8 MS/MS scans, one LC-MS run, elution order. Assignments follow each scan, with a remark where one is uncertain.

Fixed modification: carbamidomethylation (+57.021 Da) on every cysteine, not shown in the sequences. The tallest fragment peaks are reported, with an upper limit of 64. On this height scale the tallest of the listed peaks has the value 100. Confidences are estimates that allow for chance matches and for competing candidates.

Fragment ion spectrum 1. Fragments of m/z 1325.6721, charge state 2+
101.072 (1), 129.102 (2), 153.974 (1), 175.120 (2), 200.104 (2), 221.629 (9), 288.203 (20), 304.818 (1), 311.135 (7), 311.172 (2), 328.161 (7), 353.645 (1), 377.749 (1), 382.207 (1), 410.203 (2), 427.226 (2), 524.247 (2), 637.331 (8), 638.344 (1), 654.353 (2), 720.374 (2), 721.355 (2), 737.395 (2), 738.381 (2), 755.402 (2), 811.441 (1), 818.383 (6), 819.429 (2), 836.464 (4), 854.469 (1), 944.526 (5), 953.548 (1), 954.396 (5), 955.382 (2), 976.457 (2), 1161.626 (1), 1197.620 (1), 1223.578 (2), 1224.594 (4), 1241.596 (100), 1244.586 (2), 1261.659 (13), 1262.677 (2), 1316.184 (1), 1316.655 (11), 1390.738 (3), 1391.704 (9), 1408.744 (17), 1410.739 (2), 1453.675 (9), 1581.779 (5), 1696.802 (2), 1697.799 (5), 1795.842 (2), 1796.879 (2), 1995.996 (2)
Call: QAQVNLTVVDKPDPPAGTPCASDIR selected as M+1
Confidence: 0.90
Annotated peaks: a1 at 101.07; y1 at 175.12; b2 at 200.10; y2 at 288.20; b3-NH3 at 311.14; b3 at 328.16; b4-NH3 at 410.20; b4 at 427.23; b5-NH3 at 524.25; b6-NH3 at 637.33; b6 at 654.35; b7-H2O at 737.40; b7-NH3 at 738.38; b7 at 755.40; y7 at 818.38; b8-H2O at 836.46; b8 at 854.47; b9 at 953.55; y9 at 976.46; y12-H2O at 1223.58; y12 at 1241.60; precursor-H2O(2+) at 1316.18; precursor-NH3(2+) at 1316.66; b13-H2O at 1390.74; b13-NH3 at 1391.70; b13 at 1408.74; y14 at 1453.68; y15 at 1581.78; y16 at 1696.80; y16 isotope at 1697.80; y17 at 1795.84; y19 at 1996.00

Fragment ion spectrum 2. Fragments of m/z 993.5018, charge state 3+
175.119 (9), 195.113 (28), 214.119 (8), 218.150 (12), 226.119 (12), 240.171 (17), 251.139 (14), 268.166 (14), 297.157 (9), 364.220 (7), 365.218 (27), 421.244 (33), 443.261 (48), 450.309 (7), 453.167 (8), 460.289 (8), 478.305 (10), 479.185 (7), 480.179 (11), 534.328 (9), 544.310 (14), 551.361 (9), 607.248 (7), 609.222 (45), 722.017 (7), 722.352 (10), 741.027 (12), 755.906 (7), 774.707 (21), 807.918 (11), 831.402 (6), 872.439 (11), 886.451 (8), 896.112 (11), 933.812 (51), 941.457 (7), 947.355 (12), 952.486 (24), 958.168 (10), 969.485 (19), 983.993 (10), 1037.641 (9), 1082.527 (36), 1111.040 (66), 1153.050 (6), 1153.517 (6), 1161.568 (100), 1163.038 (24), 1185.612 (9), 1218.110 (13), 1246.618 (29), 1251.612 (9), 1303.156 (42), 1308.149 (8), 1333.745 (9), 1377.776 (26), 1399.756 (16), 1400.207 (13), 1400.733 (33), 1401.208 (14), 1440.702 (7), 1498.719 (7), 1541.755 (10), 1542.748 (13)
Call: [Acetyl]-M[Oxidation]LALGITGPEGHELCRPEAVEAEATLR
Confidence: 0.90
Annotated peaks: y1 at 175.12; y4-NH3 at 443.26; y4 at 460.29; y14(2+) at 807.92; y15(2+) at 872.44; y17(2+) at 969.49; y19(2+) at 1082.53; y20(2+) at 1111.04; y21-NH3(2+) at 1153.05; y21(2+) at 1161.57; y11 at 1185.61; y22(2+) at 1218.11; y23(2+) at 1246.62; y24(2+) at 1303.16

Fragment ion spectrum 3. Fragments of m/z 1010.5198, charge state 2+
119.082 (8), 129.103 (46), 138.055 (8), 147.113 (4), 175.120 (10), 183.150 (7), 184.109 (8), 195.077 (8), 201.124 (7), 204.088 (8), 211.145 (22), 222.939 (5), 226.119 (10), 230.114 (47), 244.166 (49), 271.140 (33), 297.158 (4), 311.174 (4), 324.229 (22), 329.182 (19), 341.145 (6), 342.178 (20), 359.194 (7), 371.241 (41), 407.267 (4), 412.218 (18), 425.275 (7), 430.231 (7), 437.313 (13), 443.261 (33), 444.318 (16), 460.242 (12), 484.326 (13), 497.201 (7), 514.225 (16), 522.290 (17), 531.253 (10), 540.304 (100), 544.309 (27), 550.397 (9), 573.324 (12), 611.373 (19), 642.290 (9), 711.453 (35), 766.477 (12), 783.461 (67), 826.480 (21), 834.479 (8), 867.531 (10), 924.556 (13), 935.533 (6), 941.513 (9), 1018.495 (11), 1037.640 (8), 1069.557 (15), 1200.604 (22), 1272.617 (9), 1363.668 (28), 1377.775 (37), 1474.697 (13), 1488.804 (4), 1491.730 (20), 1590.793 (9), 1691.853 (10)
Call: TQVTVQYMQDN[Deamidated]GAVIPVR
Confidence: 0.90
Annotated peaks: y1 at 175.12; b2 at 230.11; b3-H2O at 311.17; b3 at 329.18; y3 at 371.24; b4-H2O at 412.22; b4 at 430.23; y4 at 484.33; y7 at 711.45; y8 at 826.48; y9 at 941.51; y10 at 1069.56; y11 at 1200.60; y12 at 1363.67; y13-NH3 at 1474.70; y13 at 1491.73; y14 at 1590.79; y15 at 1691.85

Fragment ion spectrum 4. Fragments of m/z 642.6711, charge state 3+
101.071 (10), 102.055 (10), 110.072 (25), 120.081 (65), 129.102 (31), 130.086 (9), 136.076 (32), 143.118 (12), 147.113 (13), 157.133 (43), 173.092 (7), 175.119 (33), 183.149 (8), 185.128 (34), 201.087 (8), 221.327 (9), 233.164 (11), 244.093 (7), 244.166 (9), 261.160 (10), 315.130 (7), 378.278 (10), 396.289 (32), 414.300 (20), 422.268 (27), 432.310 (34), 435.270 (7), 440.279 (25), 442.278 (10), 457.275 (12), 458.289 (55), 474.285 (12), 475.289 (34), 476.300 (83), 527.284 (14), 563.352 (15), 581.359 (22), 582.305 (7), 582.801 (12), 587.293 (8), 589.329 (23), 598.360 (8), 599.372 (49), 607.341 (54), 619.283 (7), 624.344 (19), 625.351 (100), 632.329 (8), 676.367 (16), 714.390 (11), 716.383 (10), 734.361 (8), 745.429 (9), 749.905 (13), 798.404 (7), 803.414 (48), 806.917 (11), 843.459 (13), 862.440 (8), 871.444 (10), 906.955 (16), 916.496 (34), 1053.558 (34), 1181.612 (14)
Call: IAQ[Deamidated]NFGLQHLSSGHFLR
Confidence: 0.85
Could also be: IAQN[Deamidated]FGLQHLSSGHFLR (0.15)
Same sequence; the site is what is uncertain.
Annotated peaks for the leading candidate: Q immonium at 101.07; H immonium at 110.07; F immonium at 120.08; a2 at 157.13; y1 at 175.12; b2 at 185.13; internal-AQ[Deamidated]N at 315.13; y3 at 435.27; y9(2+) at 527.28; y10-H2O(2+) at 582.31; y10-NH3(2+) at 582.80; y12(2+) at 676.37; y6 at 716.38; y13(2+) at 749.91; y14-NH3(2+) at 798.40; y7 at 803.41; y14(2+) at 806.92; y15-H2O(2+) at 862.44; y15(2+) at 871.44; y16(2+) at 906.96; y8 at 916.50; y9 at 1053.56; y10 at 1181.61

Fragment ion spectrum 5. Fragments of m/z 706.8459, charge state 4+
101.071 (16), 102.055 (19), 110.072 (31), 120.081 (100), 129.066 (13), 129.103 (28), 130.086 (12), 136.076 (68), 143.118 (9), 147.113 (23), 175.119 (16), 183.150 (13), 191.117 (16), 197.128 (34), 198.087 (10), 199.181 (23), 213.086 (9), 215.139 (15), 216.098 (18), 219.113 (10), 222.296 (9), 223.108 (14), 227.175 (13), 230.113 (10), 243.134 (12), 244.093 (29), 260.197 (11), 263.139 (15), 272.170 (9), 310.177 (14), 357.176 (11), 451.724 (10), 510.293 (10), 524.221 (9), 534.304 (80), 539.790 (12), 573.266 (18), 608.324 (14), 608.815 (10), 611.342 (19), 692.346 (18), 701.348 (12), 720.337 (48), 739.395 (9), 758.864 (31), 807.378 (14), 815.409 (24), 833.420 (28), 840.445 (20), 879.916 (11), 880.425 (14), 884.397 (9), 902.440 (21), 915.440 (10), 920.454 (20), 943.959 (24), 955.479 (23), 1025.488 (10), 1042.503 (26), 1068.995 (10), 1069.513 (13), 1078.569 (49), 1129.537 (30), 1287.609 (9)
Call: FAN[Deamidated]QILSYGAELDADHPGFKDPVYR
Confidence: 0.55
Could also be: FANQ[Deamidated]ILSYGAELDADHPGFKDPVYR (0.40)
Same sequence; the site is what is uncertain.
Annotated peaks for the leading candidate: Q immonium at 101.07; E immonium at 102.06; H immonium at 110.07; F immonium at 120.08; internal-GA at 129.07; Y immonium at 136.08; y1 at 175.12; a2 at 191.12; internal-PV at 197.13; internal-IL-CO at 199.18; internal-DP at 213.09; internal-EL-CO at 215.14; internal-N[Deamidated]Q-CO at 216.10; b2 at 219.11; internal-IL at 227.18; internal-EL at 243.13; internal-N[Deamidated]Q at 244.09; internal-VY at 263.14; internal-N[Deamidated]QI at 357.18; y4 at 534.30; y9(2+) at 539.79; y10(2+) at 608.32; y12-H2O(2+) at 692.35; y12(2+) at 701.35; y13(2+) at 758.86; y14(2+) at 815.41; y15(2+) at 879.92; y15(2+) isotope at 880.43; y16(2+) at 915.44; b8-H2O at 920.45; y17(2+) at 943.96; y18(2+) at 1025.49; y19(2+) at 1069.00; y9 at 1078.57

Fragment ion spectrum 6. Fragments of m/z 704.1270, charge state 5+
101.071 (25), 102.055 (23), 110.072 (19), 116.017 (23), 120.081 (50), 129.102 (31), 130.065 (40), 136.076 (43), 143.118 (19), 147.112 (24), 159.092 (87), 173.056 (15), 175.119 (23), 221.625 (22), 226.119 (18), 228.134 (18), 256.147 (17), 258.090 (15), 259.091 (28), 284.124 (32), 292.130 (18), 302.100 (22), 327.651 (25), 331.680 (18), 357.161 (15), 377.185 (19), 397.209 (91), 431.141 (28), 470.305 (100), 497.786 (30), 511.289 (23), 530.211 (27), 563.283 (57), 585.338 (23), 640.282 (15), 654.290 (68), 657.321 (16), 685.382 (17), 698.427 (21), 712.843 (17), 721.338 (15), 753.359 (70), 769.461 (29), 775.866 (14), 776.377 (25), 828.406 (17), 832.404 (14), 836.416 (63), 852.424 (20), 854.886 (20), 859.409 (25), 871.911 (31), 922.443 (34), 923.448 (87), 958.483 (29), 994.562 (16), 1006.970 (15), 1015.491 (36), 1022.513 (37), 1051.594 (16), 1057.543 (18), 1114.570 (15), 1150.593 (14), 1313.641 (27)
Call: [Acetyl]-M[Oxidation]EAIPCVVGDEEVWTSDVQYQVSPFNHGHK
Confidence: 0.90
Annotated peaks: Q immonium at 101.07; E immonium at 102.06; H immonium at 110.07; F immonium at 120.08; y1-H2O at 129.10; Y immonium at 136.08; y1 at 147.11; W immonium at 159.09; internal-GDE at 302.10; internal-PCV at 357.16; internal-GDEE at 431.14; y11(2+) at 657.32; y12-NH3(2+) at 712.84; y12(2+) at 721.34; y19(3+) at 753.36; y14(2+) at 828.41; y7 at 836.42; y15(2+) at 871.91; y16(2+) at 922.44; y8 at 923.45; y17-NH3(2+) at 1006.97; y17(2+) at 1015.49; y9 at 1022.51; y10 at 1150.59; y11 at 1313.64

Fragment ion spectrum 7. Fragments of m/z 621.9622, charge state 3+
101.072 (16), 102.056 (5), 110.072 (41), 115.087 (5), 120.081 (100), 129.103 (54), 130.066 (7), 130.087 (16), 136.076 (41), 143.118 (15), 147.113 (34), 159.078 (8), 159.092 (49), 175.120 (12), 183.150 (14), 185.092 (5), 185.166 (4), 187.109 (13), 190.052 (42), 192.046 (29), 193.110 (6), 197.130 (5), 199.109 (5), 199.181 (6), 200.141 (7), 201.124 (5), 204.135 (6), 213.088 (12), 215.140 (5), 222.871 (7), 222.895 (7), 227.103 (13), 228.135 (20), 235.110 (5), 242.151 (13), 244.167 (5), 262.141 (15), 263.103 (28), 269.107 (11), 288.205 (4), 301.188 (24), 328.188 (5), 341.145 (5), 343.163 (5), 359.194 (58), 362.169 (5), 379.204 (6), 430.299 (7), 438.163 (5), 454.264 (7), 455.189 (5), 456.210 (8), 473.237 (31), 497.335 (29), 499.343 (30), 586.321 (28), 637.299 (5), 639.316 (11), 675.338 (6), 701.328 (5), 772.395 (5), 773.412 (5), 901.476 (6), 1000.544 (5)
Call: FDVQFPENNWINPDK selected as M+1
Confidence: 0.90
Annotated peaks: Q immonium at 101.07; E immonium at 102.06; F immonium at 120.08; y1-H2O at 129.10; y1-NH3 at 130.09; y1 at 147.11; W immonium at 159.09; a2 at 235.11; y2 at 262.14; b2 at 263.10; internal-PEN at 341.15; internal-DVQ at 343.16; y3 at 359.19; b3 at 362.17; internal-PENN at 455.19; y4-NH3 at 456.21; y4 at 473.24; y5 at 586.32; b5 at 637.30; y6 at 772.40

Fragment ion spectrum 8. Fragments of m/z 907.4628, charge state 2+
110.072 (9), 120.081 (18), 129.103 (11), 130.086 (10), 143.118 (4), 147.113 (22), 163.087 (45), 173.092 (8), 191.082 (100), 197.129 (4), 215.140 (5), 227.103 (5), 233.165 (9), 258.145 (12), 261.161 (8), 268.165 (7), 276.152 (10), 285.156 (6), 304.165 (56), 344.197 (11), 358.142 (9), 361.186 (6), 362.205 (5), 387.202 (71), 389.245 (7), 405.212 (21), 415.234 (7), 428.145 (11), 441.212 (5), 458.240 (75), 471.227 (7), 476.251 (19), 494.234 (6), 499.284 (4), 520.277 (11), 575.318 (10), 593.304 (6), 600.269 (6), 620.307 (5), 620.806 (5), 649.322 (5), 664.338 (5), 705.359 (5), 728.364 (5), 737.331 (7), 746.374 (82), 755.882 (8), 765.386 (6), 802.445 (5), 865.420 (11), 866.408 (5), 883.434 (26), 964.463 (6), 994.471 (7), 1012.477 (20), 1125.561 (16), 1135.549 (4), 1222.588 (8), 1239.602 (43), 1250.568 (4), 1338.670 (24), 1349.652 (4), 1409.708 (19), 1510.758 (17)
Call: [Carbamyl]-FLTAVNLEHPEMLEK
Confidence: 0.99
Annotated peaks: H immonium at 110.07; F immonium at 120.08; y1-H2O at 129.10; y1-NH3 at 130.09; y1 at 147.11; a1 at 163.09; internal-TA at 173.09; b1 at 191.08; internal-LT-H2O at 197.13; internal-LT at 215.14; internal-PE at 227.10; y2-H2O at 258.15; y2 at 276.15; internal-AVN at 285.16; b2 at 304.17; internal-PEM at 358.14; b3-H2O at 387.20; b3 at 405.21; b4-H2O at 458.24; internal-PEML at 471.23; b4 at 476.25; internal-NLEH at 494.23; y4 at 520.28; b5 at 575.32; internal-PEMLE at 600.27; y10(2+) at 620.31; y10(2+) isotope at 620.81; y5 at 649.32; y12(2+) at 705.36; y6-H2O at 728.36; y6 at 746.37; y13(2+) at 755.88; b7 at 802.45; y7-H2O at 865.42; y7-NH3 at 866.41; y7 at 883.43; y8-H2O at 994.47; y8 at 1012.48; y9 at 1125.56; y10-NH3 at 1222.59; y10 at 1239.60; y11 at 1338.67; y12 at 1409.71; y13 at 1510.76

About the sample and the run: The sample under study is from Homo sapiens. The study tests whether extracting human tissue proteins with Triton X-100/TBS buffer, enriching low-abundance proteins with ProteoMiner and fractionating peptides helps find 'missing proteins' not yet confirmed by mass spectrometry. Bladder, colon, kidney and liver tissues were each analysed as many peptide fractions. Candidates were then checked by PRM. Experimental condition: material: liver tissue; method: LC-MS/MS, Q Exactive HF. The proteins underwent trypsin digestion. The data were collected using HCD fragmentation.